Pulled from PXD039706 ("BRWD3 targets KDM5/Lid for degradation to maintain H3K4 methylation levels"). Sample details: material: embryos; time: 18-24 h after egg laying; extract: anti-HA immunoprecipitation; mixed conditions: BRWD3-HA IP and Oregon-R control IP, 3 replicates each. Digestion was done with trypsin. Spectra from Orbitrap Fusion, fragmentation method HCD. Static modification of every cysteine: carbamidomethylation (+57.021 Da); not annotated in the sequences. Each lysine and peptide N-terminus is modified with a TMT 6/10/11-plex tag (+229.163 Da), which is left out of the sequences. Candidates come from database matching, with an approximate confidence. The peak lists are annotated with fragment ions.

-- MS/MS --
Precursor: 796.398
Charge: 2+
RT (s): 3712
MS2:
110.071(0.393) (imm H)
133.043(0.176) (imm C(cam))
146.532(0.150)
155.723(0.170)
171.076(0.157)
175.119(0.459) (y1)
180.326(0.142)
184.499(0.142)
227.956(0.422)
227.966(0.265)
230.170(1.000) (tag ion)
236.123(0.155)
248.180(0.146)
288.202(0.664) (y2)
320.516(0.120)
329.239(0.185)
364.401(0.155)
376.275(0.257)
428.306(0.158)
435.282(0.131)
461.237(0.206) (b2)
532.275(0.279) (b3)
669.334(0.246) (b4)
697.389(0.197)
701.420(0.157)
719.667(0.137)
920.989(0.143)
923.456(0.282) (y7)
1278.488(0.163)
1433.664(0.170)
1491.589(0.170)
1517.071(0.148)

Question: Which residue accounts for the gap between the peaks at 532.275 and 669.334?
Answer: The gap amounts to 137.059; the matching residue is histidine (H) at residue mass 137.059.

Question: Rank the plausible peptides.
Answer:
1. ACAHPFFDELR	confident

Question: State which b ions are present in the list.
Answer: b2, b3 and b4.

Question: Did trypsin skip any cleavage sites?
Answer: None.

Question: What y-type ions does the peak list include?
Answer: y1, y2 and y7.

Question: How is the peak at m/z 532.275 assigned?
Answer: The signal at m/z 532.275 is annotated b3: the first 3 residues (ACA), charge 1+.